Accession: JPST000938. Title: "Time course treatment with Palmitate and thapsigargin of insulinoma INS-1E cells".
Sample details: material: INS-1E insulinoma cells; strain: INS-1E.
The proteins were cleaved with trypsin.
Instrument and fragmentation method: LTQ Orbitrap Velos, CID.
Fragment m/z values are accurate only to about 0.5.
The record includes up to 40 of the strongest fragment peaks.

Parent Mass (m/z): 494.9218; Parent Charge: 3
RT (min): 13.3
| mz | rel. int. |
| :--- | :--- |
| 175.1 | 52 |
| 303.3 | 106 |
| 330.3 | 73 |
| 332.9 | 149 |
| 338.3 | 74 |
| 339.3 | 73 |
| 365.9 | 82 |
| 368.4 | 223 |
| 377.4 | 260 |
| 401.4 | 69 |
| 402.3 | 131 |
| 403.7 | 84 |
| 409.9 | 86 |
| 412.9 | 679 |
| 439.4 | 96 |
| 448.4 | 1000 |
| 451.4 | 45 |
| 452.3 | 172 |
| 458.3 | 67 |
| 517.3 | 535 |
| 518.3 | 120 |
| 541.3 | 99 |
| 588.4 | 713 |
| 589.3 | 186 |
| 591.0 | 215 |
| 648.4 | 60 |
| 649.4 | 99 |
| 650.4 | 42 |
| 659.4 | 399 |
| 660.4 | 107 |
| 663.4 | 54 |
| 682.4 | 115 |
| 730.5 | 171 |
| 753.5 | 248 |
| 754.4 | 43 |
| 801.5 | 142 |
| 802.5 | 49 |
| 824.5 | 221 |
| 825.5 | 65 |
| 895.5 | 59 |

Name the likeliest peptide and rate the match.
(itraq8)-M(ox)TEAAAADVQR (very high)

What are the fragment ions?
{"y1": 175.1, "y2": 303.3, "y3": 402.3, "y4": 517.3, "y5": 588.4, "y6": 659.4, "y6++": 330.3, "y7": 730.5, "y7++": 365.9, "y8": 801.5, "y8++": 401.4, "b1": 452.3, "b3": 682.4, "b4": 753.5, "b4++": 377.4, "b5": 824.5, "b5++": 412.9, "b6": 895.5, "b6++": 448.4, "b8++": 541.3, "b9++": 591.0, "b5-H2O++": 403.7, "b6-H2O++": 439.4, "y4 isotope": 518.3, "y5 isotope": 589.3, "y6 isotope": 660.4, "b4 isotope": 754.4, "y8 isotope": 802.5, "b5 isotope": 825.5}

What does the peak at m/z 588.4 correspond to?
You are looking at y5 at m/z 588.4, which corresponds to the last 5 residues (ADVQR), charge 1+.

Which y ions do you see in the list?
y1, y2, y3, y4, y5, y6, y7 and y8.

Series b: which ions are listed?
b1, b3, b4, b5, b6, b8 and b9.